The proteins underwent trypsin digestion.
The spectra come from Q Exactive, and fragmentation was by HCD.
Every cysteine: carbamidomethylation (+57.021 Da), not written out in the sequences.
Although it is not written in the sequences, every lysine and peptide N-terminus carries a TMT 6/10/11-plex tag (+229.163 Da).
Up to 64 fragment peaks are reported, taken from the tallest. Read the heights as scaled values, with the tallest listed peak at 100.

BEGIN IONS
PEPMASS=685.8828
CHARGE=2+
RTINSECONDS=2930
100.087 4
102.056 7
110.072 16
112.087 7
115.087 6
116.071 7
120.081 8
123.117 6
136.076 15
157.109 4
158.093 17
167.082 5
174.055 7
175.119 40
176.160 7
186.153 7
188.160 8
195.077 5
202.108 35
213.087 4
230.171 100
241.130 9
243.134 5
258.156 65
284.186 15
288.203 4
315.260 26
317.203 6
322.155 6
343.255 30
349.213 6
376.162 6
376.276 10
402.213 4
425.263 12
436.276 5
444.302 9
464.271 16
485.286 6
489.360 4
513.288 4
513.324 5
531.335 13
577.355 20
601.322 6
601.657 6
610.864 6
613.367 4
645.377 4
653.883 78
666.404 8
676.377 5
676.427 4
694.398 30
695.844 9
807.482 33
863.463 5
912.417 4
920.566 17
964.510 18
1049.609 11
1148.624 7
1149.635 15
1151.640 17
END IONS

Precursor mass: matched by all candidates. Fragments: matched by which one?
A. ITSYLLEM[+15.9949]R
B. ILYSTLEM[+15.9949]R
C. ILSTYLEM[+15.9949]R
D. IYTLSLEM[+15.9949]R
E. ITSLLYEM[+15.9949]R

Option A.

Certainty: 99%
Labelled peaks:
imm E	102.056
imm R-NH3	112.087
imm Y	136.076
y1-H2O	157.109
y1-NH3	158.093
y1	175.119
tag ion	230.171
y2-CH4SO	258.156
a1	315.260
y2	322.155
b1	343.255
b2	444.302
b3-H2O	513.324
b3	531.335
y5-CH4SO	613.367
prec-CH4SO(2+)	653.883
a4	666.404
b4	694.398
b5	807.482
y7-CH4SO	863.463
b6	920.566
y8-CH4SO	964.510
b7	1049.609